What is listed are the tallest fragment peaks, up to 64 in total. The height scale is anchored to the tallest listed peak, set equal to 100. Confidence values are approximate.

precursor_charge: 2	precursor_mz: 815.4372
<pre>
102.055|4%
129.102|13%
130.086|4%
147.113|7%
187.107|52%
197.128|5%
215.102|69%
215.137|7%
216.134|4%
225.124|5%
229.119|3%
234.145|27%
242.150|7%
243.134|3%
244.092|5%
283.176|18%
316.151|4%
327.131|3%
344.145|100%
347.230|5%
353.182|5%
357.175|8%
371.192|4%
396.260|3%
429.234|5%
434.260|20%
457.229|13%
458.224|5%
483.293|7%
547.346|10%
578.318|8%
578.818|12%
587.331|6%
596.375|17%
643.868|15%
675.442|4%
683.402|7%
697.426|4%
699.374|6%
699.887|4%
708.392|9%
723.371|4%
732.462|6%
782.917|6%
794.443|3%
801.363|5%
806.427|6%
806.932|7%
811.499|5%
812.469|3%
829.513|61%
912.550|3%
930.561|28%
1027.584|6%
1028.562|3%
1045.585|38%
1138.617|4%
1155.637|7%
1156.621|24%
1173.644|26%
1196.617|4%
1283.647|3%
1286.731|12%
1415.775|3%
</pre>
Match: DVEIQDTPGKISISK
How sure: 99%
Modified residues: none
Elemental formula: C70H120N18O26
Calculated monoisotopic mass: 1628.8621 Da
Intensity explained: 94%
Neutral mass: 1628.860 Da
Fragment matches:
147.113,y1
234.145,y2
347.230,y3
434.260,y4
547.346,y5
675.442,y6
732.462,y7
829.513,y8
930.561,y9
1045.585,y10
1173.644,y11
587.331,y11++
1286.731,y12
643.868,y12++
1415.775,y13
708.392,y13++
215.102,b2
344.145,b3
457.229,b4
801.363,b7
1196.617,b11
1283.647,b12
129.102,y1-H2O
130.086,y1-NH3
216.134,y2-H2O
811.499,y8-H2O
912.550,y9-H2O
1027.584,y10-H2O
1028.562,y10-NH3
1155.637,y11-H2O
1156.621,y11-NH3
578.318,y11-H2O++
578.818,y11-NH3++
187.107,a2
316.151,a3
429.234,a4
806.427,precursor-H2O++
806.932,precursor-NH3++
215.137,internal EI-CO
225.124,internal EI-H2O
229.119,internal VE
242.150,internal IQ
243.134,internal EI
244.092,internal QD
283.176,internal PGK
353.182,internal EIQ-H2O
357.175,internal IQD
371.192,internal EIQ
396.260,internal PGKI
458.224,internal IQDT
483.293,internal PGKIS
596.375,internal PGKISI
102.055,E immonium

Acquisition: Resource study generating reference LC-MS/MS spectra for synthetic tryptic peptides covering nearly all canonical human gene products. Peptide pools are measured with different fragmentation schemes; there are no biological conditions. Sample conditions: run type: standard. Fragmentation type: HCD. Sample: chemically synthesised peptides.